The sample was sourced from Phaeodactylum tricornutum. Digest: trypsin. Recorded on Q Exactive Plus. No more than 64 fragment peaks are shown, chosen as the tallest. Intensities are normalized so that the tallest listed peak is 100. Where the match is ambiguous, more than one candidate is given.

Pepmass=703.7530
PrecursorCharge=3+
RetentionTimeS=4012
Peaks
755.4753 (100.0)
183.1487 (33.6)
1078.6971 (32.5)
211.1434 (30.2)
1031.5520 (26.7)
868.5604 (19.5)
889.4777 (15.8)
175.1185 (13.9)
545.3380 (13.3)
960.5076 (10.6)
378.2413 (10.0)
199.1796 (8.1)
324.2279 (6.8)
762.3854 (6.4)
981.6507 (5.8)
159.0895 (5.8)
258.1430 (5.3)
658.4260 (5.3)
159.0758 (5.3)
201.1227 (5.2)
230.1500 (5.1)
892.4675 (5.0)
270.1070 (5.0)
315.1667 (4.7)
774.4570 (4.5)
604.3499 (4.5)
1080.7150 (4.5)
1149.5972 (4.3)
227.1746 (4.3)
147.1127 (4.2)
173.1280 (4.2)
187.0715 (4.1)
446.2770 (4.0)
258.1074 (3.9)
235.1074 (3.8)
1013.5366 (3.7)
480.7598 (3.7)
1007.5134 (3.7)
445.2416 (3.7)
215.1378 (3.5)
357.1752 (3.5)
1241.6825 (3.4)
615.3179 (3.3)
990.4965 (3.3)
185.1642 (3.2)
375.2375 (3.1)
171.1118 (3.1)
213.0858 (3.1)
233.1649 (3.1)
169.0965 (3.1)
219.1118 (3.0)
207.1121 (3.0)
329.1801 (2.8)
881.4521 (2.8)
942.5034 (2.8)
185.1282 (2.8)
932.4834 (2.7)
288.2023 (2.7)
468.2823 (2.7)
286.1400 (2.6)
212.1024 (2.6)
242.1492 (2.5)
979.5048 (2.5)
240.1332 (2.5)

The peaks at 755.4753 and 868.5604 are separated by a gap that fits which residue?
A residue mass of 113.0841, that of leucine or isoleucine (L/I), matches the observed gap of 113.0851.

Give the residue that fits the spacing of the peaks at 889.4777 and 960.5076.
The distance between the peaks is 71.0299, which fits the residue mass of alanine (A), 71.0371.

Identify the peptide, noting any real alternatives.
KFVAGTVADAAPILPISAVLR
Conf.: 99%
Close rivals: n/a

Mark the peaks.
y1 at 175.1185; y2 at 288.2023; y5 at 545.3380; y6 at 658.4260; y7 at 755.4753; y7++ at 378.2413; y8 at 868.5604; y9 at 981.6507; y10 at 1078.6971; b3 at 375.2375; b4 at 446.2770; b6 at 604.3499; b8 at 774.4570; b9 at 889.4777; b9++ at 445.2416; b10 at 960.5076; b10++ at 480.7598; b11 at 1031.5520; b13 at 1241.6825; b10-H2O at 942.5034; b11-H2O at 1013.5366; GT internal at 159.0758; AP internal at 169.0965; VA internal at 171.1118; TV-CO internal at 173.1280; PI-CO internal at 183.1487; AD internal at 187.0715; IL-CO internal at 199.1796; TV internal at 201.1227; PI internal at 211.1434; IL internal at 227.1746; AAP internal at 240.1332; ADA internal at 258.1074; GTV internal at 258.1430; VAD internal at 286.1400; PIL internal at 324.2279; VAGT internal at 329.1801; VADA internal at 357.1752; PISAV internal at 468.2823

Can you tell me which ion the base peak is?
m/z 755.4753 is labelled y7, which refers to the last 7 residues (PISAVLR), charge 1+.

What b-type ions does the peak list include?
b3, b4, b6, b8, b9, b10, b11 and b13.

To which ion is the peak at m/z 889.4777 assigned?
Peak at m/z 889.4777, assigned b9: the first 9 residues (KFVAGTVAD), charge 1+.